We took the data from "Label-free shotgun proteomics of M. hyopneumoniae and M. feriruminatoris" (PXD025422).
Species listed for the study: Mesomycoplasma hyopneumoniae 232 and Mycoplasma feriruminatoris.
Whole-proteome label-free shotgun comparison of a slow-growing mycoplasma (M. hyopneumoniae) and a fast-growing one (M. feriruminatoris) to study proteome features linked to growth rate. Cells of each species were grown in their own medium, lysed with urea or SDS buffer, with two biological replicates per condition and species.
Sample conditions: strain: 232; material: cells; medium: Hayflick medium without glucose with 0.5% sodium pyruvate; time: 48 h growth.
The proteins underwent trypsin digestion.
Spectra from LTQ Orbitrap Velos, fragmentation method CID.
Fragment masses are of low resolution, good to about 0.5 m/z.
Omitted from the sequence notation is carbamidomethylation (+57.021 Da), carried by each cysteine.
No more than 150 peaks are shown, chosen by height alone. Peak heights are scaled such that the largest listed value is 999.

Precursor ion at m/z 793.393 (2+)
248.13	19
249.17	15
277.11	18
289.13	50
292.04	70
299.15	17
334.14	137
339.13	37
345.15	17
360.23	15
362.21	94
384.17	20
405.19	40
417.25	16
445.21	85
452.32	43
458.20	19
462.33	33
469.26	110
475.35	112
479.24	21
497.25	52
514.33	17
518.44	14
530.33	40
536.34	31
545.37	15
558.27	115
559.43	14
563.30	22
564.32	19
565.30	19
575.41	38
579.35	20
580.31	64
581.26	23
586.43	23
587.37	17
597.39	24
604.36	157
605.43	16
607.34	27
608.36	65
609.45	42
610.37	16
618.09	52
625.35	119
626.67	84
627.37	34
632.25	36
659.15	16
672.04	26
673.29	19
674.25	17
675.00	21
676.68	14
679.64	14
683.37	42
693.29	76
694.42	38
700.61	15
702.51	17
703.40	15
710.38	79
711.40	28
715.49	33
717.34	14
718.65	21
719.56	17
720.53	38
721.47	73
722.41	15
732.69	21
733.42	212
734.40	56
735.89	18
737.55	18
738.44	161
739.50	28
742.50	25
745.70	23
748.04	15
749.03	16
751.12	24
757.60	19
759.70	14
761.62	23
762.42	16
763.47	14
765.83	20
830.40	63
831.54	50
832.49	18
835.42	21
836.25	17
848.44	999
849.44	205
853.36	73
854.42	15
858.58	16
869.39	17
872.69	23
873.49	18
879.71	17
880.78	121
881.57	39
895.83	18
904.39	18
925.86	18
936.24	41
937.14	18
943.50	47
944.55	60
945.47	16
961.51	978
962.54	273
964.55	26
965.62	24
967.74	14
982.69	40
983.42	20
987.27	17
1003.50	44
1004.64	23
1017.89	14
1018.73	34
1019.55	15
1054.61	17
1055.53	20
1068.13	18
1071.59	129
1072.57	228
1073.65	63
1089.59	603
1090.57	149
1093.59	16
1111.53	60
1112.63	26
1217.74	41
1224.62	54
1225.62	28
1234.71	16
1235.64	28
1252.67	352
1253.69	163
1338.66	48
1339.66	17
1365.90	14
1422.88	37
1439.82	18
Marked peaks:
- y3+ +NTK, 362.21
- y4+ +L, 475.35
- y5+ +E, 604.36
- y6+ +E, 733.42
- y7+ +D, 848.44
- y8+ +I, 961.51
- y9+ +Q, 1089.59
- y10+ +Y, 1252.67
- y10++, 626.67
- y11++ +L, 683.37
- b3+ +YGL, 334.14
- b4+ +Y, 497.25
- b5+ +Q, 625.35
- b6+ +I, 738.44
- b7+ +D, 853.36
- b9+ +EE, 1111.53
- b10+ +L, 1224.62
- b11+ +N, 1338.66
- y5-H2O+, 586.43
- y6-H2O+, 715.49
- y7-H2O+, 830.40
- y8-H2O+, 943.50
- y8-NH3+, 944.55
- y9-H2O+, 1071.59
- y9-NH3+, 1072.57
- y10-NH3+, 1235.64
- b4-H2O+, 479.24
- b5-H2O+, 607.34
- b5-NH3+, 608.36
- b6-NH3+, 721.47
- b7-H2O+, 835.42
- b8-H2O+, 964.55
- a4+, 469.26
- a5+, 597.39
- a6+, 710.38
- y5+ iso1, 605.43
- b6-NH3+ iso1, 722.41
- y6+ iso1, 734.40
- b6+ iso1, 739.50
- y7+ iso1, 849.44
- b7+ iso1, 854.42
- y8-NH3+ iso1, 945.47
- y8+ iso1, 962.54
- y9-NH3+ iso1, 1073.65
- y9+ iso1, 1090.57
- b9+ iso1, 1112.63
- b10+ iso1, 1225.62
- y10+ iso1, 1253.69
- b11+ iso1, 1339.66
Peptide call: YGLYQIDEELNTK 0.99
Modifications: none
Elemental formula: C71H108N16O25
Monoisotopic mass: 1584.7672 Da
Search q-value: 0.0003
Order not fixed by the main ion series: Y1-G2, T12-K13